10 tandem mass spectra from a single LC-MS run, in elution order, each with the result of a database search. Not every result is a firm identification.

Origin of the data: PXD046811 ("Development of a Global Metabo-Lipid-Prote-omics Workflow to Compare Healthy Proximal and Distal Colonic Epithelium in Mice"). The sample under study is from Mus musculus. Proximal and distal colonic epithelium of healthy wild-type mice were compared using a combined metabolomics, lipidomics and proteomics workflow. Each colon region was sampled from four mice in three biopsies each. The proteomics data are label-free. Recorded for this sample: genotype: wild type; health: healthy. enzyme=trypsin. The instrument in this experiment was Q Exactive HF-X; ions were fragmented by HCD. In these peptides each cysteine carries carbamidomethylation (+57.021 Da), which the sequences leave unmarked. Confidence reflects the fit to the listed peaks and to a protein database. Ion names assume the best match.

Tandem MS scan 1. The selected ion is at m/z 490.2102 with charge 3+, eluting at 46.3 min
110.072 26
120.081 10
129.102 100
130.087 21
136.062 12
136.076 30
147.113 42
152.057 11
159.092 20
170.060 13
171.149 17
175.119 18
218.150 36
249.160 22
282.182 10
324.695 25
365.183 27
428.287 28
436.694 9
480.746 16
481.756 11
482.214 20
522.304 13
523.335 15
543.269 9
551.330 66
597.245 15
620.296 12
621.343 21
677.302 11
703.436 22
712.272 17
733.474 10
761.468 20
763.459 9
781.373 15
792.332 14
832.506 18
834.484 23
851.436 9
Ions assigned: y_1 (175.119), y_3 (482.214), y_4 (597.245), y_5 (712.272), b_4 (620.296), b_6(2+) (436.694), imm(H) (110.072), imm(F) (120.081), imm(Y) (136.076), imm(W) (159.092)
Likeliest peptide: NRYWHDN(deam)CFR (prob. 0.80) / something else (prob. 0.20)

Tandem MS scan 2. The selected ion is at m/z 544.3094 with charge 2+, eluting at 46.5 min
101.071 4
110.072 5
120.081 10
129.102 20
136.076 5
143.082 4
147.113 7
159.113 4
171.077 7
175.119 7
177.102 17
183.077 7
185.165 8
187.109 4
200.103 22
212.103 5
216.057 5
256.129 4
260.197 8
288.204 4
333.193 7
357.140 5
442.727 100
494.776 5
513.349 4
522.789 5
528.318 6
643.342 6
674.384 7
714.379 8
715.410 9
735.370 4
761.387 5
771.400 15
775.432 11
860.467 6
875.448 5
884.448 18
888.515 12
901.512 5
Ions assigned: y_1 (175.119), y_4 (513.349), y_6 (715.410), y_8 (901.512), y_9(2+) (494.776), b_2 (187.109), b_3-H2O (256.129), a_2 (159.113)
Likeliest peptide: VSSVSDLPKR (prob. 0.90)
Mass error: +0.8 ppm | Bond coverage: 5 of 9 | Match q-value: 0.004 | Protein match: Hydroxymethylglutaryl-CoA synthase, mitochondrial (Hmgcs2, P54869) | Position in protein: 439-448

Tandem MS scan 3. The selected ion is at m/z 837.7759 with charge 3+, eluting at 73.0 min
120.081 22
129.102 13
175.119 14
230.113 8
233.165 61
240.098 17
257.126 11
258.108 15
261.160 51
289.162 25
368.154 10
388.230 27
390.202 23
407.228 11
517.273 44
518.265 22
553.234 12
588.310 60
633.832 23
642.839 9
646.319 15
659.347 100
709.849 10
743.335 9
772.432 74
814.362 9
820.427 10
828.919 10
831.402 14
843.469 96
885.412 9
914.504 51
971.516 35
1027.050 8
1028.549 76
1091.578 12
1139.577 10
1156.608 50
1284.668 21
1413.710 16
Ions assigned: y_18(2+) (1027.050), y_19(2+) (1091.578), b_3 (230.113), y_1-H2O (129.102)
Likeliest peptide: AASVEAQAHTELLKQELESSQLK via the M+1 peak (prob. 0.60) / VTSATQLNGRQAQPSSKPASGNRR (prob. 0.15) / something else (prob. 0.25)

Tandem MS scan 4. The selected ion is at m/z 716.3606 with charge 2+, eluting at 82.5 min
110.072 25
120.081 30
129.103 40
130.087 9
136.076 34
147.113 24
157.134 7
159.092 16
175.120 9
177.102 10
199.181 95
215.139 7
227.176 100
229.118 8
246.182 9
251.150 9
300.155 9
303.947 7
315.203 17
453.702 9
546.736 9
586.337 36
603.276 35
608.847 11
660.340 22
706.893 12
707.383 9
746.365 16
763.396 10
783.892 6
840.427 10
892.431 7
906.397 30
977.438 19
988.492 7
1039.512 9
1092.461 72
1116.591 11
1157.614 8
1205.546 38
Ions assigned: y_1 (147.113), y_2 (246.182), y_5 (586.337), y_6 (746.365), y_7 (906.397), y_7(2+) (453.702), y_8 (977.438), y_9 (1092.461), y_9(2+) (546.736), y_10 (1205.546), y_10(2+) (603.276), b_2 (227.176), y_1-H2O (129.103), y_1-NH3 (130.087), a_2 (199.181), int(LN(deam)) (229.118), int(LN(deam)A) (300.155), imm(W) (159.092)
Likeliest peptide: ILLN(deam)ACCPGWVK (prob. 0.99)
Mass error: +1.1 ppm | Bond coverage: 8 of 11 | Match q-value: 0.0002 | Protein match: Carbonyl reductase [NADPH] 3 (Cbr3, Q8K354) | Position in protein: 221-232

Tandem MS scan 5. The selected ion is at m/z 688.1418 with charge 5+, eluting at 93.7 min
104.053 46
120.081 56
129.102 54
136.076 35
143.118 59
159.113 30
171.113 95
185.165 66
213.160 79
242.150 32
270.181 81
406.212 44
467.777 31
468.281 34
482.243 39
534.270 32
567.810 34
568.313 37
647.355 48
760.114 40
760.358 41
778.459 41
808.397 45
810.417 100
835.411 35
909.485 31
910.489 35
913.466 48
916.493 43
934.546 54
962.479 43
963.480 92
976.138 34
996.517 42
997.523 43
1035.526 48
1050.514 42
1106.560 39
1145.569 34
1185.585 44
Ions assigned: y_14(2+) (808.397), y_16(2+) (913.466), y_25(3+) (976.138), b_2 (171.113), b_3 (270.181), a_2 (143.118), imm(M) (104.053), imm(F) (120.081)
Likeliest peptide: VAVIQFSEDSKMEFPLNAHFSKDEVQN(deam)AVR (prob. 0.25) / VAVIQFSEDSKMEFPLN(deam)AHFSKDEVQNAVR (prob. 0.25) / something else (prob. 0.50)

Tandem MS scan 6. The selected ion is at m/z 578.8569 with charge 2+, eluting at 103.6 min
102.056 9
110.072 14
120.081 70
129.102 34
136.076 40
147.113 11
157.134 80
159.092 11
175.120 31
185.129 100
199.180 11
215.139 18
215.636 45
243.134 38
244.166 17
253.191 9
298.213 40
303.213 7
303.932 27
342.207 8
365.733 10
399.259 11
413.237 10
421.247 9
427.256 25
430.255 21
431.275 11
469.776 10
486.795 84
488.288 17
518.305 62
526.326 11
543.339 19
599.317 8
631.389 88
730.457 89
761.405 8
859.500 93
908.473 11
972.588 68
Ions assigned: y_1 (175.120), y_2 (303.213), y_3 (431.275), y_4 (518.305), y_5 (631.389), y_6 (730.457), y_6(2+) (365.733), y_7 (859.500), y_7(2+) (430.255), y_8 (972.588), y_8(2+) (486.795), y_9(2+) (543.339), b_2 (185.129), b_3 (298.213), b_4 (427.256), b_5 (526.326), y_7-H2O(2+) (421.247), a_2 (157.134), a_4 (399.259), int(LE-CO) (215.139), int(LE) (243.134), imm(E) (102.056)
Likeliest peptide: ALLEVLSQKR (prob. 0.99)
Mass error: +1.5 ppm | Bond coverage: 9 of 9 | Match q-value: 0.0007

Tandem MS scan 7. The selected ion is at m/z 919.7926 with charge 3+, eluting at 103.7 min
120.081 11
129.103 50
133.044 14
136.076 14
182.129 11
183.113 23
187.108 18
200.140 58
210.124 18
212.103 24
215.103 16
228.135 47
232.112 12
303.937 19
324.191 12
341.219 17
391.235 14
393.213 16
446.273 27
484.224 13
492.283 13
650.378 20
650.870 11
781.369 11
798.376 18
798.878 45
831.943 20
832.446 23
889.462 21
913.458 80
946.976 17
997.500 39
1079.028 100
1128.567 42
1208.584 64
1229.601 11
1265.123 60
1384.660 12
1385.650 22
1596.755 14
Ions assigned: y_4 (446.273), y_12(2+) (650.378), y_15(2+) (831.943), y_16(2+) (889.462), y_17(2+) (946.976), y_18(2+) (997.500), y_19(2+) (1079.028), y_20(2+) (1128.567), y_21(2+) (1208.584), y_22(2+) (1265.123), b_2 (228.135), b_3 (341.219), b_2-H2O (210.124), b_3-NH3 (324.191), b_4-NH3 (484.224), a_2 (200.140), parent-H2O(3+) (913.458), imm(F) (120.081), imm(C(cam)) (133.044), imm(Y) (136.076), y_15(2+)+i (832.446)
Likeliest peptide: QVICVYTDDFTDRLGVLEADSAIR via the M+1 peak (prob. 0.90)
Bond coverage: 10 of 23 | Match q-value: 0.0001 | Protein match: UPF0696 protein C11orf68 homolog (Bles03, Q8VD62) | Position in protein: 217-240

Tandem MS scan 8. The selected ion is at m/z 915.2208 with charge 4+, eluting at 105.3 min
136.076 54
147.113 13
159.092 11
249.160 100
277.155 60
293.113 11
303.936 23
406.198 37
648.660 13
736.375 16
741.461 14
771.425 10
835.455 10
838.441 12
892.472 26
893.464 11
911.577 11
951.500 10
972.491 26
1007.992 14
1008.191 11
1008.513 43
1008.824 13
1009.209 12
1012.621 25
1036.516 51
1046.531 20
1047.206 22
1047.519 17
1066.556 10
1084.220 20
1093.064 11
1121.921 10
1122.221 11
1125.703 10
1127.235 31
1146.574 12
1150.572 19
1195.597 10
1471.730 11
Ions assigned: y_1 (147.113), y_6 (741.461), y_8 (911.577), y_9 (1012.621), y_10 (1125.703), y_13(2+) (771.425), y_14(2+) (835.455), y_15(2+) (892.472), y_16(2+) (972.491), y_16(3+) (648.660), y_17(2+) (1007.992), y_18(2+) (1036.516), y_19(2+) (1093.064), y_20(2+) (1150.572), y_25(3+) (951.500), y_27(3+) (1008.191), y_28(3+) (1046.531), y_29(3+) (1084.220), y_30(3+) (1127.235), b_2 (277.155), b_3 (406.198), b_10 (1146.574), b_13 (1471.730), b_13(2+) (736.375), a_2 (249.160), int(YE) (293.113), imm(Y) (136.076), imm(W) (159.092)
Likeliest peptide: LYELDGLREGPIDLGACNQDDWITAVRPVIEK via the M+2 peak (prob. 0.99)
Bond coverage: 19 of 31 | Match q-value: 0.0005 | Protein match: Ubiquitin carboxyl-terminal hydrolase isozyme L5 (Uchl5, Q9WUP7) | Position in protein: 175-206

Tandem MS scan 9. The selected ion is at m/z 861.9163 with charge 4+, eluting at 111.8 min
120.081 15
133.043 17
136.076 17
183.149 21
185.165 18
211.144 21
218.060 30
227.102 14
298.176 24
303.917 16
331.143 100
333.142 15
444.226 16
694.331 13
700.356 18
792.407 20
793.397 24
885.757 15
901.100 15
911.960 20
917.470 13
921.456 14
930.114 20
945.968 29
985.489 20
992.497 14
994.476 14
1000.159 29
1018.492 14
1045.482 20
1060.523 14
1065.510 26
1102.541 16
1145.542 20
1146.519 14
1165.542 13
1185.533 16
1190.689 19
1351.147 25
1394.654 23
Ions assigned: y_6 (700.356), y_16(2+) (917.470), y_17(2+) (945.968), y_19(2+) (1060.523), b_5 (694.331), b_6 (793.397), b_7 (921.456), b_8 (992.497), b_21(2+) (1165.542), imm(C(cam)) (133.043), imm(Y) (136.076)
Likeliest peptide: SRTWYVQATCATQGTGLYDGLDWLSHELSK via the M+1 peak (prob. 0.90)
Bond coverage: 9 of 29 | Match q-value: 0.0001 | Protein match: ADP-ribosylation factor 5 (Arf5, P84084) | Position in protein: 150-179

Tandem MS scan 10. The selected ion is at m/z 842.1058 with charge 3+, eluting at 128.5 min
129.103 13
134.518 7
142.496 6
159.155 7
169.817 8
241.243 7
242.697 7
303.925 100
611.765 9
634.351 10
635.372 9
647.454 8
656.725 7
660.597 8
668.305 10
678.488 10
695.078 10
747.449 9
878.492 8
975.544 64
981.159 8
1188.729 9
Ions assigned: y_7 (747.449), y_8 (878.492), y_9 (975.544), b_12(2+) (611.765), b_13(2+) (668.305)
Likeliest peptide: ADGGDGSKWNYALLVPMLGLAAFR via the M+2 peak (prob. 0.60) / something else (prob. 0.40)